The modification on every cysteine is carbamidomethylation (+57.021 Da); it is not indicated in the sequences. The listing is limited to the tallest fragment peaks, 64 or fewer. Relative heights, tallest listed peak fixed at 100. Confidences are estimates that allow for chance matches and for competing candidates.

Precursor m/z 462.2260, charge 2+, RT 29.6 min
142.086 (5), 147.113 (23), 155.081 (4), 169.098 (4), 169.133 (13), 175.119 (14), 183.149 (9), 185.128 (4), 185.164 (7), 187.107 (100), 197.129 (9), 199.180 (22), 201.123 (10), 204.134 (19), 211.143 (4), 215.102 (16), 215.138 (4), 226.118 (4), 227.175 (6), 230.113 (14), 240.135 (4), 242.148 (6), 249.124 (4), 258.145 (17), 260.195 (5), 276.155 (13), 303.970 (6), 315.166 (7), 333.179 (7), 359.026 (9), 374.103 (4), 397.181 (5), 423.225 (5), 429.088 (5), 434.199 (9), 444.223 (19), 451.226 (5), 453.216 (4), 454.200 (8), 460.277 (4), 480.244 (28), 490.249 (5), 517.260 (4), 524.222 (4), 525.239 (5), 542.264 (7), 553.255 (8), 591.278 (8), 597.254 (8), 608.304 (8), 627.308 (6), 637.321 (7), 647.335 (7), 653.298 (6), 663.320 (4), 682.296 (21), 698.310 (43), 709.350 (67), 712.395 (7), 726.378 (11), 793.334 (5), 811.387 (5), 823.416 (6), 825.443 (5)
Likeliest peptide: DVTQFEGK, very high, 99%
Cleavages seen: 6 of 7
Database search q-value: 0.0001
From protein: Queuosine 5'-phosphate N-glycosylase/hydrolase (QNG1, Q1JP73)
Species: Bos taurus
Labelled peaks:
mz,ion
147.113,y1
204.134,y2
333.179,y3
480.244,y4
608.304,y5
709.350,y6
215.102,b2
591.278,b5
315.166,y3-18
187.107,a2

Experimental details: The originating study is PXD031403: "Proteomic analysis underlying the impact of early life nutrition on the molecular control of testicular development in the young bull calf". Origin (species): Bos taurus. The protease here was trypsin. Instrument: Q Exactive; fragmentation: HCD.